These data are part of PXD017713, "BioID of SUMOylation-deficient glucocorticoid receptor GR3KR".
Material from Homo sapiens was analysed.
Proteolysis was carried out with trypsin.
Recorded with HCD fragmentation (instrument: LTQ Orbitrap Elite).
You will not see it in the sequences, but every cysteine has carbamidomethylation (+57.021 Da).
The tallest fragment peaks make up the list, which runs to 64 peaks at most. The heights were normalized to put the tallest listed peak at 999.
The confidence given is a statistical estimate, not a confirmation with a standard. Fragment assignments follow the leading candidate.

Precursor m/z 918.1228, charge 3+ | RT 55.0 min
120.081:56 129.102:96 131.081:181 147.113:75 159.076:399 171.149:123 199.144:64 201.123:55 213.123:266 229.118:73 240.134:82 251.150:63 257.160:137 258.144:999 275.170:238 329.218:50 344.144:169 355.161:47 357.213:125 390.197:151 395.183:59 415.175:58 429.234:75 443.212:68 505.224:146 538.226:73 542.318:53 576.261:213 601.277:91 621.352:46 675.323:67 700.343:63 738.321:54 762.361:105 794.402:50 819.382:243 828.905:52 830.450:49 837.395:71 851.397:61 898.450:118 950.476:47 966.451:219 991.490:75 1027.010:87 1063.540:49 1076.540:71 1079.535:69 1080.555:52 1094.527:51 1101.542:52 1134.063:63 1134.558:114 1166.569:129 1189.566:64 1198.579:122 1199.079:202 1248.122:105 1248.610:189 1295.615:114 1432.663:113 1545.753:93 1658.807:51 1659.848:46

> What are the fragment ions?
y1 +K at 147.113; y2 +Q at 275.170; y3 +D at 390.197; y4 +D at 505.224; y5 +A at 576.261; y6 +V at 675.323; y7 +S at 762.361; y8 +G at 819.382; y9 +F at 966.451; y10 +L at 1079.535; y11 +S at 1166.569; y12 +E at 1295.615; y13 +H at 1432.663; y14 +L at 1545.753; y16^2 +HL at 898.450; y17^2 +W at 991.490; y18^2 +A at 1027.010; y19^2 +V at 1076.540; y20^2 +D at 1134.063; y21^2 +E at 1198.579; y22^2 +V at 1248.122; b2 +SA at 159.076; b3 +V at 258.144; b4 +V at 357.213; b6 +ED at 601.277; b7 +V at 700.343; b10 +AWH at 1094.527; y1-H2O at 129.102; y2-H2O at 257.160; y21-H2O^2 at 1189.566; b3-H2O at 240.134; a2 at 131.081; a4 at 329.218; internal VV-CO at 171.149; internal VV at 199.144; internal SL at 201.123; internal VE at 229.118; internal HL at 251.150; internal VED at 344.144; internal AWH at 395.183; internal VVED at 443.212; immonium F at 120.081; y20^2+i at 1134.558; y21^2+i at 1199.079

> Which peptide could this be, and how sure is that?
SAVVEDVAWHLLHESLFGSVADDQK
Confidence in the match: very high
Not ruled out: none close

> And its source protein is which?
Histone-binding protein RBBP7 (RBBP7, Q16576), residues 226 to 250.